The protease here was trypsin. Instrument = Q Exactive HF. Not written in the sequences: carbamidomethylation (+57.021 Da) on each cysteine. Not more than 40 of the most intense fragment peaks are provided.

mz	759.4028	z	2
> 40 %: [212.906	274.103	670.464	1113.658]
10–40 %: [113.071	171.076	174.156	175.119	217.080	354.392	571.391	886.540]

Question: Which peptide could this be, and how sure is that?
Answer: TDGMGAVTDVGILLR
Probability: 0.99

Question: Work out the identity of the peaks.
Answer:
* 175.119 = y1+
* 571.391 = y5+
* 670.464 = y6+
* 886.540 = y8+
* 1113.658 = y11+
* 217.080 = b2+
* 274.103 = b3+